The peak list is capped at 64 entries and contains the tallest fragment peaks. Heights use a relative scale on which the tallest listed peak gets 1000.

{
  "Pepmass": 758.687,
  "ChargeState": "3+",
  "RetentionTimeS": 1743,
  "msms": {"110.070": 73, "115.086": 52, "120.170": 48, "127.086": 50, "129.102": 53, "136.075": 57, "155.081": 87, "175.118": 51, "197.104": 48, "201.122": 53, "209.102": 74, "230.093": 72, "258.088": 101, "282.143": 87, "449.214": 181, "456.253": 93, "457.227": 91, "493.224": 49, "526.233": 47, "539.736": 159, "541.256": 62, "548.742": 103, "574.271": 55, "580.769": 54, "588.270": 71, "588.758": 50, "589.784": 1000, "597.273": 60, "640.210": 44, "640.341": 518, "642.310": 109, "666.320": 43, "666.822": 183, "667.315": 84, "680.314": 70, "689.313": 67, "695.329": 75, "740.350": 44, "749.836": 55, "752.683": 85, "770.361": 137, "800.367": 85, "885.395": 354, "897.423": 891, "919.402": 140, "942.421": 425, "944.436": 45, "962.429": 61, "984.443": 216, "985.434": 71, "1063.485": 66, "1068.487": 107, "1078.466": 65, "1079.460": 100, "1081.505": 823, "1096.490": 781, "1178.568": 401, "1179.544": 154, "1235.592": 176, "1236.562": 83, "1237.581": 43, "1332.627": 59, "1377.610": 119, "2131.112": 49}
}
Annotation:
- int(GP-CO), 127.086
- int(GP), 155.081
- y1, 175.118
- b2-NH3, 197.104
- int(PC[+57.0215]-CO), 230.093
- int(PC[+57.0215]), 258.088
- int(PPS), 282.143
- y8++, 449.214
- y4, 456.253
- b4, 457.227
- b11-H2O++, 539.736
- y10++, 541.256
- b11++, 548.742
- y11-H2O++, 580.769
- b12-H2O++, 588.270
- b12-NH3++, 588.758
- y11++, 589.784
- b12++, 597.273
- y6, 640.341
- b6, 642.310
- y13++, 666.822
- b14-H2O++, 680.314
- b14++, 689.313
- y14++, 695.329
- parent-H2O+++, 752.683
- b7, 770.361
- y7, 800.367
- b8, 885.395
- y8, 897.423
- b9, 942.421
- y9, 984.443
- y10-H2O, 1063.485
- a11, 1068.487
- b11-H2O, 1078.466
- b11-NH3, 1079.460
- y10, 1081.505
- b11, 1096.490
- y11, 1178.568
- y12, 1235.592
- y13, 1332.627
- b14, 1377.610
First choice: GRGWGQQDGPGPPSPC[+57.0215]PSPSPR [almost certain, 99%]
PTMs: carbamidomethylation on C16
Molecular formula: C96H144N32O31S
Explained intensity: 85%
Bonds covered: 14 of 21
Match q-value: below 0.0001
Observed mass: 2273.039 Da
Residues the ladder does not order: G1-W4, G5-Q6, P17-S18, P19-P21

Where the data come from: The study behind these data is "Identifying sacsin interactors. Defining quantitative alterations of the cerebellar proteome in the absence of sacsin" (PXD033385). The study covers Homo sapiens and Mus musculus. Conditions of this sample: strain: C57BL/6; material: cerebellum; genotype: wild type; extract: whole tissue lysate (8 M urea); method: Orbitrap Exploris 480. Proteins were cut into peptides with trypsin. Fragmentation was carried out by HCD.